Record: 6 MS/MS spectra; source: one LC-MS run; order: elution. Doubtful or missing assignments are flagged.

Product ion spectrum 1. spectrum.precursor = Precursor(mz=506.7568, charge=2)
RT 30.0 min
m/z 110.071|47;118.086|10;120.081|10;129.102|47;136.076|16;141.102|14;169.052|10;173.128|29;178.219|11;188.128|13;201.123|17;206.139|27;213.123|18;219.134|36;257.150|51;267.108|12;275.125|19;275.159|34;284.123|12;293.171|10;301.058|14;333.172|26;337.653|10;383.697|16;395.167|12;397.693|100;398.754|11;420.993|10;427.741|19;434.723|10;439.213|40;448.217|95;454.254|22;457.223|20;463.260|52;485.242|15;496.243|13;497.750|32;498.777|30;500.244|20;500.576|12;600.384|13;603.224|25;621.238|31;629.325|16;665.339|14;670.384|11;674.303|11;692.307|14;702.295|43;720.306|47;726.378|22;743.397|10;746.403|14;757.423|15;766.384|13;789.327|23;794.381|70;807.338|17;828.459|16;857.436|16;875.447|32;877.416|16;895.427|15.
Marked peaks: 118.086 [y(1) +V], 219.134 [y(2) +T], 746.403 [y(6)], 875.447 [y(7) +E], 267.108 [b(2) +HE], 665.339 [b(5) +REL], 333.172 [b(5)++], 794.381 [b(6) +E], 397.693 [b(6)++], 895.427 [b(7) +T], 448.217 [b(7)++], 201.123 [y(2)-H2O], 857.436 [y(7)-H2O], 877.416 [b(7)-H2O], 439.213 [b(7)-H2O++], 766.384 [a(6)], 497.750 [prec-H2O++], 110.071 [imm(H)]
Interpretation: HERELETV
Conf.: moderate, 75%

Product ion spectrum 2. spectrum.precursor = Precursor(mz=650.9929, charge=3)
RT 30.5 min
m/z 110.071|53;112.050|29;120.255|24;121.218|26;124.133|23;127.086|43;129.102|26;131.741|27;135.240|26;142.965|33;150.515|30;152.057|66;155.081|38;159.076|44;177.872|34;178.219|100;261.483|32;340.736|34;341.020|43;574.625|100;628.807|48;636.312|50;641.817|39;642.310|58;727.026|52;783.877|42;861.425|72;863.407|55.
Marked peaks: nothing assigned
Interpretation: unknown

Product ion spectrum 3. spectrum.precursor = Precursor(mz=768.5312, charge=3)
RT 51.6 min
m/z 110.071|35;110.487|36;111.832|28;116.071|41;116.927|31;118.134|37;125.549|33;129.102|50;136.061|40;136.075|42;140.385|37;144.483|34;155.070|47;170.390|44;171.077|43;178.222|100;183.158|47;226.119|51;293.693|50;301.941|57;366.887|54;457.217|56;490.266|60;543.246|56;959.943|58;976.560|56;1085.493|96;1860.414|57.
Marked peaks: nothing assigned
Interpretation: unidentified

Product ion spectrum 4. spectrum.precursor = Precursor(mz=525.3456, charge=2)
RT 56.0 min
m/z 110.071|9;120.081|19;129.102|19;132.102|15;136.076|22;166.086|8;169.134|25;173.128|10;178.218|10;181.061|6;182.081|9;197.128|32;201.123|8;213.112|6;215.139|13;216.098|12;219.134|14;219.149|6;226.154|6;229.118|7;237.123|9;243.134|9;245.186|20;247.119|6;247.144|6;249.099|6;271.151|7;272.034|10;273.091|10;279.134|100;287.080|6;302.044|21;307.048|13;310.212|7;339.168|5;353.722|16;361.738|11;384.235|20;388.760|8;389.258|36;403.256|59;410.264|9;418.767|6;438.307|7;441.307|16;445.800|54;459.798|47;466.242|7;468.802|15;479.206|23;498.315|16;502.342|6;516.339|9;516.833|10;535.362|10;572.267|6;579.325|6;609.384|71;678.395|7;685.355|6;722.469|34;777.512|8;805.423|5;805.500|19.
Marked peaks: 132.102 [y(1) +L], 245.186 [y(2) +L], 441.307 [y(4) +PV], 271.151 [b(2) +NR], 384.235 [b(3) +L], 609.384 [b(5) +PK], 353.722 [b(6)++ +P], 805.500 [b(7) +V], 403.256 [b(7)++], 459.798 [b(8)++ +L], 777.512 [a(7)], 516.339 [prec-H2O++], 516.833 [prec-NH3++], 310.212 [int. PVL], 438.307 [int. KPVL], 535.362 [int. PKPVL]
Interpretation: NRLPKPVLL
Conf.: high, 90%
Elemental formula: C49H88N14O11 | Intensity explained: 33% | Protein's organism: Homo sapiens

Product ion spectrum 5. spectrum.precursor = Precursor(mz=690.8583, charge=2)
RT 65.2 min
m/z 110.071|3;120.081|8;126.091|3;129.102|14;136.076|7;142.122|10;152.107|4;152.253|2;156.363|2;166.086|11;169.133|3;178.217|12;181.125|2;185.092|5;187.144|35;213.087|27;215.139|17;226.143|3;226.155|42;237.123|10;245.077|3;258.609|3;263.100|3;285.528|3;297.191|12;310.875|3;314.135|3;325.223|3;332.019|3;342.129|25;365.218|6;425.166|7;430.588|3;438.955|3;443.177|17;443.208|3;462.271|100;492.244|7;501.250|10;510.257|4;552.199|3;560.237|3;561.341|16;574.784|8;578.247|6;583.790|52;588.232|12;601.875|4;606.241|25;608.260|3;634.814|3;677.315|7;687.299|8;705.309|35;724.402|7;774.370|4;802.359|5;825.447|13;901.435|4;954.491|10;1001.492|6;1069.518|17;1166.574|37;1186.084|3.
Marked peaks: 166.086 [y(1) +F], 237.123 [y(2) +A], 365.218 [y(3) +K], 462.271 [y(4) +P], 561.341 [y(5) +V], 724.402 [y(6) +Y], 825.447 [y(7) +T], 954.491 [y(8) +E], 1069.518 [y(9) +D], 1166.574 [y(10) +P], 583.790 [y(10)++], 215.139 [b(2) +LT], 574.784 [y(10)-H2O++], 802.359 [b(7)-H2O], 901.435 [b(8)-H2O], 187.144 [a(2)], 185.092 [int. PD-CO], 213.087 [int. PD], 226.155 [int. PK], 245.077 [int. DE], 297.191 [int. PKA], 314.135 [int. TPD], 325.223 [int. VPK], 342.129 [int. PDE], 443.177 [int. TPDE], 606.241 [int. PDETY], 705.309 [int. PDETYV], 120.081 [imm(F)], 136.076 [imm(Y)]
Interpretation: LTPDETYVPKAF
Conf.: very high, 99%
Elemental formula: C65H97N13O20 | Intensity explained: 76% | Protein's organism: Bos taurus

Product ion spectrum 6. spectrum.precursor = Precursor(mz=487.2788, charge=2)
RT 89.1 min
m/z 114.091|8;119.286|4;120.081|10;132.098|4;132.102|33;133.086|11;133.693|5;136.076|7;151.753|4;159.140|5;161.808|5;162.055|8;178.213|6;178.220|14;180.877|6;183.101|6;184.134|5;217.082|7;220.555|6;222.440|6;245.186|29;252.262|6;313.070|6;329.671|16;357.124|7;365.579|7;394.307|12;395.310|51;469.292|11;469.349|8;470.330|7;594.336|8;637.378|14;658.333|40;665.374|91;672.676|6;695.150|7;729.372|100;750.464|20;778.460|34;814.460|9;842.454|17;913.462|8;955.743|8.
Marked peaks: nothing assigned
Interpretation: no reliable match

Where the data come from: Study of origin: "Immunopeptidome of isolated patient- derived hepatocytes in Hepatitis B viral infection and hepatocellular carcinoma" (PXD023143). Derived from Homo sapiens. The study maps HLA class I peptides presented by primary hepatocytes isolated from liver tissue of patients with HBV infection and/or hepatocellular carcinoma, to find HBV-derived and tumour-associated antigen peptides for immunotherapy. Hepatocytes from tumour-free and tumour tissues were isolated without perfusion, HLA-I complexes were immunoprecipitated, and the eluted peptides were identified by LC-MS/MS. The sample: extract: HLA-I bound peptides (immunoprecipitation). Protease: none. Spectra from Orbitrap Fusion Lumos, fragmentation method HCD.